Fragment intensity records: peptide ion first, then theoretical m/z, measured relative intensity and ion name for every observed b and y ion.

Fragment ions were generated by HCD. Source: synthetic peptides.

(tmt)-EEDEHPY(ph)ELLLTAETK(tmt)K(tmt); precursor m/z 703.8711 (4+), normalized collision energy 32
> 376.2757 9 [y1]
> 417.7943 5 [y3(2+)]
> 435.1956 7 [b5(2+)]
> 482.3156 3 [y4(2+)]
> 488.2554 2 [b2]
> 517.8342 5 [y5(2+)]
> 568.3580 16 [y6(2+)]
> 603.2823 22 [b3]
> 605.2368 6 [b7(2+)]
> 624.9000 20 [y7(2+)]
> 648.7001 100 [y12(3+)]
> 669.7581 8 [b8(2+)]
> 681.4421 18 [y8(2+)]
> 694.3865 4 [y13(3+)]
> 726.3001 18 [b9(2+)]
> 732.3250 13 [b4]
> 737.4006 4 [y14(3+)]
> 782.8421 8 [b10(2+)]
> 802.5054 7 [y10(2+)]
> 839.3842 3 [b11(2+)]
> 869.3839 26 [b5]
> 924.0202 4 [y11(2+)]
> 972.5466 10 [y12(2+)]

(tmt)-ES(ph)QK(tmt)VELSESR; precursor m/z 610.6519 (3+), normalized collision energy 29
> 175.1190 31 [y1]
> 262.1510 100 [y2]
> 359.2128 15 [b1]
> 478.2256 4 [y4]
> 506.2675 21 [b4(2+)]
> 526.2112 11 [b2]
> 555.8016 19 [b5(2+)]
> 588.8429 11 [y8(2+)]
> 591.3097 19 [y5]
> 620.3229 30 [b6(2+)]
> 652.8722 53 [y9(2+)]
> 676.8650 16 [b7(2+)]
> 720.3810 15 [b8(2+)]
> 784.9023 44 [b9(2+)]
> 819.4207 15 [y7]
> 828.4183 12 [b10(2+)]

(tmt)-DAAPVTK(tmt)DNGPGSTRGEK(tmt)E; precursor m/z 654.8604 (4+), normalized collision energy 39
> 148.0604 14 [y1]
> 345.1971 67 [b1]
> 416.2343 52 [b2]
> 487.2714 100 [b3]
> 505.3183 19 [y2]
> 571.3527 14 [b7(2+)]
> 584.3242 10 [b4]
> 595.3223 14 [y9(2+)]
> 623.8331 19 [y10(2+)]
> 628.8661 76 [b8(2+)]
> 634.3609 14 [y3]
> 642.6863 10 [b15(3+)]
> 645.3496 10 [y14(3+)]
> 680.8546 90 [y11(2+)]
> 683.3926 14 [b5]
> 685.8876 24 [b9(2+)]
> 691.3824 48 [y4]
> 704.7077 5 [b17(3+)]
> 710.7233 38 [y16(3+)]
> 714.3984 24 [b10(2+)]
> 734.4024 14 [y17(3+)]
> 738.3680 14 [y12(2+)]
> 758.0814 38 [y18(3+)]
> 791.4355 5 [b12(2+)]
> 885.4753 5 [b14(2+)]
> 1056.5579 5 [b17(2+)]
> 1065.5814 14 [y16(2+)]

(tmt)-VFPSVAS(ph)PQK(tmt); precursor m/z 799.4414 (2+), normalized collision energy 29
> 329.2386 44 [b1]
> 376.2757 23 [y1]
> 476.3070 52 [b2]
> 504.3343 2 [y2]
> 561.7915 2 [y8(2+)]
> 573.3598 1 [b3]
> 601.3871 68 [y3]
> 635.3257 4 [y9(2+)]
> 660.3918 5 [b4]
> 759.4603 100 [b5]
> 768.3854 2 [y4]
> 830.4974 6 [b6]
> 839.4225 1 [y5]
> 938.4910 1 [y6]
> 1122.5758 5 [y8]
> 1269.6442 2 [y9]

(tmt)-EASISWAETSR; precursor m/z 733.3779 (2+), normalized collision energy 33
> 175.1190 76 [y1]
> 262.1510 12 [y2]
> 359.2128 100 [b1]
> 363.1987 62 [y3]
> 430.2499 42 [b2]
> 492.2412 11 [y4]
> 517.2819 49 [b3]
> 563.2784 12 [y5]
> 630.3660 49 [b4]
> 717.3980 61 [b5]
> 749.3577 16 [y6]
> 836.3897 42 [y7]
> 903.4774 24 [b6]
> 949.4738 12 [y8]
> 974.5145 41 [b7]
> 1036.5059 36 [y9]
> 1103.5570 43 [b8]
> 1107.5430 76 [y10]
> 1204.6047 11 [b9]

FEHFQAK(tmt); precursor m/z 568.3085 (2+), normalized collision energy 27
> 376.2757 19 [y1]
> 414.1772 39 [b3]
> 430.2530 100 [y5(2+)]
> 447.3128 31 [y2]
> 494.7743 6 [y6(2+)]
> 561.2456 14 [b4]
> 575.3714 47 [y3]
> 689.3042 10 [b5]
> 722.4398 38 [y4]
> 760.3413 4 [b6]
> 859.4988 5 [y5]